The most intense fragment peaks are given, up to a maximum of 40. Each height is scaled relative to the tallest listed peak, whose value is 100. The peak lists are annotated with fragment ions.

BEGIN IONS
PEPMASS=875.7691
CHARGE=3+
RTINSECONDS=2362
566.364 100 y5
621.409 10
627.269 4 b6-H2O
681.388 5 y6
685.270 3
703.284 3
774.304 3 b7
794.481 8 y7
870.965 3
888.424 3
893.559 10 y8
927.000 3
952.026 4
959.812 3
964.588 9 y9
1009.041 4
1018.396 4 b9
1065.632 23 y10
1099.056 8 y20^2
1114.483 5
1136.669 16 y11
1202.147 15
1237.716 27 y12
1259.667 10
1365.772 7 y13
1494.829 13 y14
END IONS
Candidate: EADLDTEEDLEQTATAVLDPPKPK
Match probability: 99%
Modifications: none
Molecular formula: C112H181N27O45
Calculated monoisotopic mass: 2624.2705 Da
Error: +5.7 ppm
Share of listed intensity explained: 78%
Bonds covered: 13 of 23
Neutral mass: 2624.285 Da
Specificity: one end was not made by the enzyme
Residues whose order the peaks leave open: E1-L4, D5-E7, E8-D9, P20-K24

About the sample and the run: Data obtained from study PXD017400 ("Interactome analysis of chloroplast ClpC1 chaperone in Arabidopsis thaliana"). The sample analysed here came from Arabidopsis thaliana. Experimental condition: material: rosette leaf, StrepTactin affinity eluate. Protease for the digest: trypsin. Spectra from Q Exactive.